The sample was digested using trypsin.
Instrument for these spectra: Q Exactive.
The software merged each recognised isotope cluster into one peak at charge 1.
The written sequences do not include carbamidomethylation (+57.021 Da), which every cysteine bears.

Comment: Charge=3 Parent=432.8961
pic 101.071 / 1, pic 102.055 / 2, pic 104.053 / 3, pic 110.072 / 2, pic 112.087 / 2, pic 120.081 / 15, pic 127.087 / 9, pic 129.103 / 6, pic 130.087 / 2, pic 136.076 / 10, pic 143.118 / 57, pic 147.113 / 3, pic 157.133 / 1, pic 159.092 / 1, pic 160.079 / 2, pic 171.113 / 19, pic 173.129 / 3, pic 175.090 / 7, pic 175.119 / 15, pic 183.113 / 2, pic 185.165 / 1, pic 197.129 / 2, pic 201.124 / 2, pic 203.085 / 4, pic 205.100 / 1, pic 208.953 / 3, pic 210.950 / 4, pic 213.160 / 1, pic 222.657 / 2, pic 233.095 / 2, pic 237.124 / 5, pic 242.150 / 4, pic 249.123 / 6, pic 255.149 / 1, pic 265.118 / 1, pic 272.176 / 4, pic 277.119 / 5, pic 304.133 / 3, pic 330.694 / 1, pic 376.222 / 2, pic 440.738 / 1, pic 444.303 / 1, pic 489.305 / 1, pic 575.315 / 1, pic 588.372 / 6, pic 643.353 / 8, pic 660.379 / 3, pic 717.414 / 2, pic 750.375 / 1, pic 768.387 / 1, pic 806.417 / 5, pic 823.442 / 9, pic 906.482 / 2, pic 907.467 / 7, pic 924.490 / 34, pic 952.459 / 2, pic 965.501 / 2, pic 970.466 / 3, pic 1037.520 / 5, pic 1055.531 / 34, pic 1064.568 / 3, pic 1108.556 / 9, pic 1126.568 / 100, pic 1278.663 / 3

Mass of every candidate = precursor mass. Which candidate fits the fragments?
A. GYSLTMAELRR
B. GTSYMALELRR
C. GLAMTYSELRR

Option C: GLAMTYSELRR. The b and y ions that match come to 3 for A, 3 for B and 11 for C.

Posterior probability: 99%
Marked peaks:
ion	m/z
y1	175.119
y3	444.303
y3^2	222.657
y5	660.379
y5^2	330.694
y6	823.442
y7	924.490
y8	1055.531
y9	1126.568
b2	171.113
b3	242.150
y5-NH3	643.353
y6-NH3	806.417
y7-H2O	906.482
y7-NH3	907.467
y8-H2O	1037.520
y9-H2O	1108.556
a2	143.118
int AM-CO	175.090
int AM	203.085
int MT-CO	205.100
int MT	233.095
int TY-CO	237.124
int TY	265.118
int AMT	304.133
imm E	102.055
imm M	104.053
imm R-NH3	112.087
imm Y	136.076